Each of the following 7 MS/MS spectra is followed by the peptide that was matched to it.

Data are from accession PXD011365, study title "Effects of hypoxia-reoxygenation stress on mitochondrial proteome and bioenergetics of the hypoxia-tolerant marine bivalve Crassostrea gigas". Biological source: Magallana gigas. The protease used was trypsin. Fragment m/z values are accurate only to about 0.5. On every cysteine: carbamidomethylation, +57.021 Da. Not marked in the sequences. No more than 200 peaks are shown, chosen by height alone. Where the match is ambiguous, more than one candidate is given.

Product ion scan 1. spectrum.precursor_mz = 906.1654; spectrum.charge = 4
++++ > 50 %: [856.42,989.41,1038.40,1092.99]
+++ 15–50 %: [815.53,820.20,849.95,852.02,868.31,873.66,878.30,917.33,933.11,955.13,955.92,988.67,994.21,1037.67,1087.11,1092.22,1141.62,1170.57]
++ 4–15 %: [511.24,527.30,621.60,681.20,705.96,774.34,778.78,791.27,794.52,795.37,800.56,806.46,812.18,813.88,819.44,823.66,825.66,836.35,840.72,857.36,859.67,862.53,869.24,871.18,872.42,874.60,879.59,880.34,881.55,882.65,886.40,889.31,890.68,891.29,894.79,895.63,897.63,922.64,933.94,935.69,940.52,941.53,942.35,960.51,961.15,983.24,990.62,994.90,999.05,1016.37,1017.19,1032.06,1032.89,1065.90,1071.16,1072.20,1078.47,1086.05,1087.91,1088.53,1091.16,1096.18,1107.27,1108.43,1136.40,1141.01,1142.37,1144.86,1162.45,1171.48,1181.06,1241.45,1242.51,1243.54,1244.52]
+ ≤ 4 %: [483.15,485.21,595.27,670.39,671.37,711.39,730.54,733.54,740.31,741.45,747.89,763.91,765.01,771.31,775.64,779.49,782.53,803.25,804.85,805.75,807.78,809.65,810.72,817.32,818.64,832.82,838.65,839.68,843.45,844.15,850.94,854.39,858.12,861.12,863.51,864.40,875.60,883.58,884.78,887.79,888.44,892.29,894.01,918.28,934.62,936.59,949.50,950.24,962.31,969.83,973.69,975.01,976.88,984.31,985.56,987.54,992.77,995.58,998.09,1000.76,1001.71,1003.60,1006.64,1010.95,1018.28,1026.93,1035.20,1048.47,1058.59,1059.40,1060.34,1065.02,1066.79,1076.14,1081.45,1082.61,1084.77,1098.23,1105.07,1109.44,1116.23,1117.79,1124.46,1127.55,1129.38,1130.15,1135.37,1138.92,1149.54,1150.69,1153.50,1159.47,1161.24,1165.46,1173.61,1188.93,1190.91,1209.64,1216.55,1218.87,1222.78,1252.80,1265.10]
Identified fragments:
m/z 1241.45: y10
m/z 933.11: y17++
m/z 989.41: y18++ +I
m/z 705.96: y19+++ +H
m/z 868.31: y24+++
m/z 917.33: y25+++ +F
m/z 1092.22: y29+++
m/z 1141.62: y30+++ +F
m/z 879.59: b15++
m/z 794.52: b22+++
m/z 856.42: b7-NH3
m/z 857.36: b7-NH3 isotope
m/z 1242.51: y10 isotope
Possible identities:
- ISFYM(ox)TNFGEEATHIGSASALHPEDMVFGQYR: 0.95

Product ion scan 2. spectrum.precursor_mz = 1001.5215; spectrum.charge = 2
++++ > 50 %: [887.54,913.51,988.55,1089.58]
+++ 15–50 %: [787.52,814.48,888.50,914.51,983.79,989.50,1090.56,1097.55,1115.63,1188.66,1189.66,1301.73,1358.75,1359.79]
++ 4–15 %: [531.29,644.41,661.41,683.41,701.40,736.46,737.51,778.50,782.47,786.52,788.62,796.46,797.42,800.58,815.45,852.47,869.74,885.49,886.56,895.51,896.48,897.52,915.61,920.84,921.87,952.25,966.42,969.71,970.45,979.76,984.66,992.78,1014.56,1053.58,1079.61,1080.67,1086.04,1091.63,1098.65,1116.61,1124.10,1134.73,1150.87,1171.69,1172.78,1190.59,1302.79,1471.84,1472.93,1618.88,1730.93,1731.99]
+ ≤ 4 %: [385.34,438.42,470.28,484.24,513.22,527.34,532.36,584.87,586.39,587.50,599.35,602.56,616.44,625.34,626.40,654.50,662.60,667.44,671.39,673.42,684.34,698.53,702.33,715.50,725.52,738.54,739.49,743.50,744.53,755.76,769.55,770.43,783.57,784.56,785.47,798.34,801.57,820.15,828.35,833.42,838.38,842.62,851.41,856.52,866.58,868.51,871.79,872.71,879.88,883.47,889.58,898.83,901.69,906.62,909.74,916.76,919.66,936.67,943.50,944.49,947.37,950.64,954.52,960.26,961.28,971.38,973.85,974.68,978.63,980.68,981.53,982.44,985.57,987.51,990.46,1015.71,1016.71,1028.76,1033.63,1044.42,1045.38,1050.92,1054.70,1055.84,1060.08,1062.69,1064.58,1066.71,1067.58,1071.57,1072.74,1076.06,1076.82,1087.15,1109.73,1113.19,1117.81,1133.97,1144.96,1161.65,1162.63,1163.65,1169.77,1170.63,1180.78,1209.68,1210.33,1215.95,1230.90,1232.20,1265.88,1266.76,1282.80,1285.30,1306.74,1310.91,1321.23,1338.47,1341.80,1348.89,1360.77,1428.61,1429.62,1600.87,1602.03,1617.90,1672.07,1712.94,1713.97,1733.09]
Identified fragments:
m/z 385.34: y3 +IPR
m/z 532.36: y4 +F
m/z 661.41: y5 +E
m/z 887.54: y7 +PE
m/z 988.55: y8 +T
m/z 1089.58: y9 +T
m/z 1188.66: y10 +V
m/z 1301.73: y11 +L
m/z 1358.75: y12 +G
m/z 1471.84: y13 +L
m/z 1600.87: y14 +E
m/z 531.29: b6
m/z 701.40: b8 +LG
m/z 814.48: b9 +L
m/z 913.51: b10 +V
m/z 1014.56: b11 +T
m/z 1115.63: b12 +T
m/z 1617.90: b16
m/z 1730.93: b17 +I
m/z 1071.57: y9-H2O
m/z 1170.63: y10-H2O
m/z 513.22: b6-H2O
m/z 683.41: b8-H2O
m/z 796.46: b9-H2O
m/z 895.51: b10-H2O
m/z 1097.55: b12-H2O
m/z 1712.94: b17-H2O
m/z 885.49: a10
m/z 644.41: b7 or y5-NH3
m/z 662.60: y5 isotope
m/z 684.34: b8-H2O isotope
m/z 702.33: b8 isotope
m/z 797.42: b9-H2O isotope
m/z 815.45: b9 isotope
m/z 888.50: y7 isotope
m/z 914.51: b10 isotope
m/z 989.50: y8 isotope
m/z 1015.71: b11 isotope
m/z 1090.56: y9 isotope
m/z 1098.65: b12-H2O isotope
m/z 1116.61: b12 isotope
m/z 1189.66: y10 isotope
m/z 1302.79: y11 isotope
m/z 1359.79: y12 isotope
m/z 1472.93: y13 isotope
m/z 1713.97: b17-H2O isotope
m/z 1731.99: b17 isotope
Possible identities:
- MGAAAELGLVTTPEEFIPR: 0.99

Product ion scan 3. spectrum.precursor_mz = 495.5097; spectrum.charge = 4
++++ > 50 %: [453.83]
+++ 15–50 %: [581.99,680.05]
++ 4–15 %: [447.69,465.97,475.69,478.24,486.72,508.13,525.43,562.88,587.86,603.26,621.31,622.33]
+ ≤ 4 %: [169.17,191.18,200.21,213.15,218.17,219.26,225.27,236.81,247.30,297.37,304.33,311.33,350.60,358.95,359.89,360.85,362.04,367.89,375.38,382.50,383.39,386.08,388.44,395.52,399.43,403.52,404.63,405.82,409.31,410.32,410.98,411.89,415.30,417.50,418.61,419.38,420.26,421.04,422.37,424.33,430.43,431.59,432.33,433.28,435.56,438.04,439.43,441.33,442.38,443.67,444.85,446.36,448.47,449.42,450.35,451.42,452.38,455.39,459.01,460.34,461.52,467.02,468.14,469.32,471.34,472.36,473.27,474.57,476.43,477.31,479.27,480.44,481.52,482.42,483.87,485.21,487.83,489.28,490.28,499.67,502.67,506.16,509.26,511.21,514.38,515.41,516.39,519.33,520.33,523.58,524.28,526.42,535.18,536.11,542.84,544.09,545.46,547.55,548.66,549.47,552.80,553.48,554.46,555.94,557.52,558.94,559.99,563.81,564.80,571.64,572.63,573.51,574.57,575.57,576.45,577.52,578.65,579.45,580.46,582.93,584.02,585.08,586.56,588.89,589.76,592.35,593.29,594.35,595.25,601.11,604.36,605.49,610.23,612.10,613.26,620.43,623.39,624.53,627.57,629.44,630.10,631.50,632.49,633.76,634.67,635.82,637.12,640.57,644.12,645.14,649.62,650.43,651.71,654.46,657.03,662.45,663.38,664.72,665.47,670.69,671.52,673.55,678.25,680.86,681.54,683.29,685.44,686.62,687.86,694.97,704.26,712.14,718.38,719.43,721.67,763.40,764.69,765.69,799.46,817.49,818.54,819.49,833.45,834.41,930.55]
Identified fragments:
m/z 419.38: y7++
m/z 525.43: y9++ +VL
m/z 581.99: y10++ +L
m/z 631.50: y11++ +V
m/z 453.83: y12+++ +P
m/z 587.86: y16+++
m/z 508.13: b5
m/z 817.49: b8 +IPV
m/z 465.97: b9++ +L
m/z 562.88: b11-H2O++
m/z 621.31: y5 or b6
m/z 680.05: y12++ or b13++
m/z 509.26: b5 isotope
m/z 818.54: b8 isotope
Possible identities:
- FAMTGIPVLVLDTGDHHR: 0.98

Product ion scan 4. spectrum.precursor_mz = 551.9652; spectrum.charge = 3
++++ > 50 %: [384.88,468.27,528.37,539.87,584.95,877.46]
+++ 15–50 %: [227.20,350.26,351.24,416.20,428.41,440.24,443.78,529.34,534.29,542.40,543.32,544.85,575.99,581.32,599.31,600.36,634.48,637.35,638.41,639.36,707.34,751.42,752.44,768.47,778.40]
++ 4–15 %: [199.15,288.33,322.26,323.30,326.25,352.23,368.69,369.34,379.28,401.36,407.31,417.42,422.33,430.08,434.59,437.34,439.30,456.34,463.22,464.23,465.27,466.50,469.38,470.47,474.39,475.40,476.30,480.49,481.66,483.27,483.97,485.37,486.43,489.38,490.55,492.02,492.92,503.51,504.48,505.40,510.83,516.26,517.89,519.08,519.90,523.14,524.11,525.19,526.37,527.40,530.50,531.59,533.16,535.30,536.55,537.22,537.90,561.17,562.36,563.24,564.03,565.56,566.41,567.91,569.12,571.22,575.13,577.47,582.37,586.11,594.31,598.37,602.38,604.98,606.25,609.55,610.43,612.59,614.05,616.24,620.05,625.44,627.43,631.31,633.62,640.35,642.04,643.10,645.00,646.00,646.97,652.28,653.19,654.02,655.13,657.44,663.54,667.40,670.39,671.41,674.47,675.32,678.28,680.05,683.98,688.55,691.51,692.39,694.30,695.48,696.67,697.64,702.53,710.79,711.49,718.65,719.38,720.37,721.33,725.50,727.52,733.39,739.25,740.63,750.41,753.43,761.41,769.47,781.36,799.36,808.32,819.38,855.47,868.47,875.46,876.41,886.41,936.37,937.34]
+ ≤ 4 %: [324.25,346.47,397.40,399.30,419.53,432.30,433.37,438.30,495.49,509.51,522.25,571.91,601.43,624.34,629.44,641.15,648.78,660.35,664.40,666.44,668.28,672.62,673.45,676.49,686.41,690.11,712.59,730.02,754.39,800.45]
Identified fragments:
m/z 288.33: y2 +LR
m/z 416.20: y3 +Q
m/z 768.47: y7
m/z 384.88: y7++
m/z 855.47: y8 +S
m/z 428.41: y8++
m/z 528.37: y10++ +AE
m/z 584.95: y11++ +I
m/z 634.48: y12++ +V
m/z 727.52: y14++ +AD
m/z 599.31: b6
m/z 670.39: b7 +A
m/z 799.36: b8 +E
m/z 886.41: b9 +S
m/z 443.78: b9++
m/z 740.63: b15++
m/z 468.27: b5-H2O
m/z 581.32: b6-H2O
m/z 652.28: b7-H2O
m/z 469.38: b5-H2O isotope
m/z 769.47: y7 isotope
m/z 800.45: b8 isotope
Possible identities:
- EAADVIAESPAALQLR: 0.99

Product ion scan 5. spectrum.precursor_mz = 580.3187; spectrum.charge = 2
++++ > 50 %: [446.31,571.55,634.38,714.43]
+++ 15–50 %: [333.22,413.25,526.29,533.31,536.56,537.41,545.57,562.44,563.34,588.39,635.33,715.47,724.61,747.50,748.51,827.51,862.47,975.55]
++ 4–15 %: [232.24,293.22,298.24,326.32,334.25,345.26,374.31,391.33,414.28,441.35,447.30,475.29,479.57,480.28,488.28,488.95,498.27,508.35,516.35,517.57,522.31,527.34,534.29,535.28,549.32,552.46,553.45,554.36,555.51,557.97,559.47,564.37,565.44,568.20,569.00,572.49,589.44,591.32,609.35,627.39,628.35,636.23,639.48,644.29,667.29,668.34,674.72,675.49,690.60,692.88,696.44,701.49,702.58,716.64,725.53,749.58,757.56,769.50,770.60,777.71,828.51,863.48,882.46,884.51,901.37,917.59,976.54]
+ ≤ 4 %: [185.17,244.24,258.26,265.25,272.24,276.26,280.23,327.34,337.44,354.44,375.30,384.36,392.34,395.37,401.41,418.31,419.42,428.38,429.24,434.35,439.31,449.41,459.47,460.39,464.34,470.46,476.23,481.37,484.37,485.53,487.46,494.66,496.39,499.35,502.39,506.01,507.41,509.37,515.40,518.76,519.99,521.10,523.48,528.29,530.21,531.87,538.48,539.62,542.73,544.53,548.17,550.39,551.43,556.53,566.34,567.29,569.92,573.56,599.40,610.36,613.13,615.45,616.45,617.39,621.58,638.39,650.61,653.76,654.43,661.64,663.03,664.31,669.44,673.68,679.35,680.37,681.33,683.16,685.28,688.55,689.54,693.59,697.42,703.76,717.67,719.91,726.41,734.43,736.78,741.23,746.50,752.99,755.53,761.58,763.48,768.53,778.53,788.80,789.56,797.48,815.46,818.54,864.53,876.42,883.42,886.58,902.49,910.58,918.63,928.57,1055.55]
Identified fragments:
m/z 232.24: y2 +GR
m/z 345.26: y3 +L
m/z 446.31: y4 +T
m/z 533.31: y5 +S
m/z 634.38: y6 +T
m/z 747.50: y7 +L
m/z 862.47: y8 +D
m/z 975.55: y9 +L
m/z 488.28: y9++
m/z 185.17: b2 +SP
m/z 298.24: b3 +L
m/z 413.25: b4 +D
m/z 526.29: b5 +L
m/z 627.39: b6 +T
m/z 714.43: b7 +S
m/z 815.46: b8 +T
m/z 928.57: b9 +L
m/z 280.23: b3-H2O
m/z 508.35: b5-H2O
m/z 609.35: b6-H2O
m/z 571.55: precursor-H2O++
m/z 414.28: b4 isotope
m/z 447.30: y4 isotope
m/z 509.37: b5-H2O isotope
m/z 527.34: b5 isotope
m/z 534.29: y5 isotope
m/z 610.36: b6-H2O isotope
m/z 628.35: b6 isotope
m/z 635.33: y6 isotope
m/z 715.47: b7 isotope
m/z 748.51: y7 isotope
m/z 863.48: y8 isotope
m/z 976.54: y9 isotope
Possible identities:
- SPLDLTSTLGR: 0.98

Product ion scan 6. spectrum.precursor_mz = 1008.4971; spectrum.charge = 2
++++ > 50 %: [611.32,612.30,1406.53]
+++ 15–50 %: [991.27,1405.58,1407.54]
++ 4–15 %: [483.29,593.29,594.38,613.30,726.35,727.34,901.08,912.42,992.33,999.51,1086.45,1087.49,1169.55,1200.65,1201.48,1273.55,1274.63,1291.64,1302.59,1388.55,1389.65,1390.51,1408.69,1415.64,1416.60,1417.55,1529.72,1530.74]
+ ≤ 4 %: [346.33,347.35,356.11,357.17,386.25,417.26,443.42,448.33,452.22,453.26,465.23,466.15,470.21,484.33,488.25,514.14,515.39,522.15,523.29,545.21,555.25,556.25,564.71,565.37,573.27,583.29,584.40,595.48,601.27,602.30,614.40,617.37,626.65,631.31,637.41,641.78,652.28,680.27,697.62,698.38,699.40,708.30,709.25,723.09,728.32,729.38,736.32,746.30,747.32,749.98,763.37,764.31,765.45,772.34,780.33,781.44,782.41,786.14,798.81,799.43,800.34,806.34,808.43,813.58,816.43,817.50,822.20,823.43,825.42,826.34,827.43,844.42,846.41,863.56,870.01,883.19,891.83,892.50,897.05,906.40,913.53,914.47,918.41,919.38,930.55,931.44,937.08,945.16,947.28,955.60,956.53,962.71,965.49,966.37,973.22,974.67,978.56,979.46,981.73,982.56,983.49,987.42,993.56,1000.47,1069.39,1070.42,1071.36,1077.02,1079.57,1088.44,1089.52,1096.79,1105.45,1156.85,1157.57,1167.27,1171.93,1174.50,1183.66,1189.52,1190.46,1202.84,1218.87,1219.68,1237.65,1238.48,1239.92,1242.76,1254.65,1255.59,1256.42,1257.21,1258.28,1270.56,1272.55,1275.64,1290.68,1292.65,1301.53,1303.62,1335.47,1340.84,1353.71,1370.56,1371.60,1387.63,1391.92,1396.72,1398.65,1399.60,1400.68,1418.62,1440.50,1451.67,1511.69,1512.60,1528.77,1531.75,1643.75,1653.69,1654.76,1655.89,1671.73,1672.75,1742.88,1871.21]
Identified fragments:
m/z 514.14: y5
m/z 611.32: y6 +P
m/z 726.35: y7 +D
m/z 1200.65: y12
m/z 1301.53: y13 +T
m/z 1415.64: y14 +N
m/z 1528.77: y15 +L
m/z 1742.88: y17 +TI
m/z 601.27: b6
m/z 930.55: b9 +NTN
m/z 1290.68: b13
m/z 1405.58: b14 +D
m/z 593.29: y6-H2O
m/z 470.21: b5-H2O
m/z 583.29: b6-H2O
m/z 698.38: b7-NH3
m/z 799.43: b8-NH3
m/z 1087.49: b11-NH3
m/z 1174.50: b12-NH3
m/z 1272.55: b13-H2O
m/z 1273.55: b13-NH3
m/z 1387.63: b14-H2O
m/z 1388.55: b14-NH3
m/z 800.34: b8-NH3 isotope
m/z 931.44: b9 isotope
m/z 1088.44: b11-NH3 isotope
m/z 1274.63: b13-NH3 isotope
m/z 1389.65: b14-NH3 isotope
Possible identities:
- SEGTILNTNSSSVDPPAAQK: 0.99

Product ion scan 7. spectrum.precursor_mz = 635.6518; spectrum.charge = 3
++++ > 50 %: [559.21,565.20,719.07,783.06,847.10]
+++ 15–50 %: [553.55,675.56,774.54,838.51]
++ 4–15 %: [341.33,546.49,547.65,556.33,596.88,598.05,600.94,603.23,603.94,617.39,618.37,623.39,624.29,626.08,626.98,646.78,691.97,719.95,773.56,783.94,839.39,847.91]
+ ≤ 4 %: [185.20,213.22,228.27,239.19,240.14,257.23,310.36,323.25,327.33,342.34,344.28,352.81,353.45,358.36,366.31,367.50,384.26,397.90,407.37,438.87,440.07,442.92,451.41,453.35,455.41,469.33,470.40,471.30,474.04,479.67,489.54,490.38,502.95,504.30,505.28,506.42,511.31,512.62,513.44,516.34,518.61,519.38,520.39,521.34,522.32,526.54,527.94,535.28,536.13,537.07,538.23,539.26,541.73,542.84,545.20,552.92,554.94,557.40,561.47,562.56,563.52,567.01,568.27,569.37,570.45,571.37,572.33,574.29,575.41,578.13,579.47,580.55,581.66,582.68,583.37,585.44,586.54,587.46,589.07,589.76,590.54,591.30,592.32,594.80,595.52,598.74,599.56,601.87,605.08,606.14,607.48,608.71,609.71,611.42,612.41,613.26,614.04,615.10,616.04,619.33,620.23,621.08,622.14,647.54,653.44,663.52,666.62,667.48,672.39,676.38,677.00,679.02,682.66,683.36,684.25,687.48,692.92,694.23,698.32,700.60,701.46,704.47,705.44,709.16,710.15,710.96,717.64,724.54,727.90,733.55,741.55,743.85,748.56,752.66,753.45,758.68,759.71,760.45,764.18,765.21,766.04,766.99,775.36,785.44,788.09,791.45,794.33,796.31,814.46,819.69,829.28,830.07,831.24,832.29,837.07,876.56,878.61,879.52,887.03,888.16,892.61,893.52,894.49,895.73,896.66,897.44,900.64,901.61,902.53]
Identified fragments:
m/z 617.39: y5
m/z 704.47: y6 +S
m/z 546.49: y10++
m/z 646.78: y12++ +SN
m/z 675.56: y13++ +G
m/z 719.07: y14++ +S
m/z 783.06: y15++ +Q
m/z 847.10: y16++ +Q
m/z 565.20: y16+++
m/z 896.66: y17++ +V
m/z 213.22: b2 +LV
m/z 341.33: b3 +Q
m/z 469.33: b4 +Q
m/z 556.33: b5 +S
m/z 185.20: a2
m/z 470.40: b4 isotope
m/z 557.40: b5 isotope
m/z 705.44: y6 isotope
Possible identities:
- LVQQSGSNSQGDSLSNKR: 0.99